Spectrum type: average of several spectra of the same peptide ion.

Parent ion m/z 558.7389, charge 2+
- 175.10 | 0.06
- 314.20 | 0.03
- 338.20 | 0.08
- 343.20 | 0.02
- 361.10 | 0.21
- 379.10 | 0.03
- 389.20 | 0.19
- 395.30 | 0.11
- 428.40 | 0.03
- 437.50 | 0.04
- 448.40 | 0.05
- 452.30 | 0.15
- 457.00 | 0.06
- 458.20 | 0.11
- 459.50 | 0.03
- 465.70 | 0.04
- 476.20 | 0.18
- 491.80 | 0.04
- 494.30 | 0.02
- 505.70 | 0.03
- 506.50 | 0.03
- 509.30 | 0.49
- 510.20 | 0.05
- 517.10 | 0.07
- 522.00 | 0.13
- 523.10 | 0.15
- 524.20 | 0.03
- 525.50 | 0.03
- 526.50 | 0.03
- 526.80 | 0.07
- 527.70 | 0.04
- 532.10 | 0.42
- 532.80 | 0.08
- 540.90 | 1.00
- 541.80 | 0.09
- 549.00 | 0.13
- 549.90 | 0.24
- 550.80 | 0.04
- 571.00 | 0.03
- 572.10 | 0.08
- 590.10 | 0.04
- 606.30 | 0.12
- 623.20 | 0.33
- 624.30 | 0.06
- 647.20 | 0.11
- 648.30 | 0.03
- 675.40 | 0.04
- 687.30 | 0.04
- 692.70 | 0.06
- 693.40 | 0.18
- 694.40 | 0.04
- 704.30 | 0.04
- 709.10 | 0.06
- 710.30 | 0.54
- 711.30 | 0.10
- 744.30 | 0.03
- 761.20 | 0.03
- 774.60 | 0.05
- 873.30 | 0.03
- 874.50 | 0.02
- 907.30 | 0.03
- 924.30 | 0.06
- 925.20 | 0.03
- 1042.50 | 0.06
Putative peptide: EGGYSNGGGYR
Confidence: 0.99
Mods: none; Molecular formula: C46H65N15O18; Explained intensity: 47%; From protein: ATP-dependent RNA helicase ded1 (ded1, O13370); Residues: 98-108; Species: Schizosaccharomyces pombe; Order taken from the database: E1-G2, G3-Y4
Peak annotations: y1 at 175.10, y2 at 338.20, a4 at 379.10, b4-H2O at 389.20, y3 at 395.30, y4 at 452.30, y9(2+) at 465.70, b5-H2O at 476.20, y5 at 509.30, y5 13C at 510.20, p-H2O(2+) at 549.90, y6-NH3 at 606.30, y6 at 623.20, y6 13C at 624.30, b7-H2O at 647.20, y7-NH3 at 693.40, b8-H2O at 704.30, y7 at 710.30, y7 13C at 711.30, b10-H2O at 924.30, b10-H2O 13C at 925.20

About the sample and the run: This one is from Schizosaccharomyces pombe. Fragmentation was carried out by CID. Expect fragment mass errors of up to 0.5 m/z.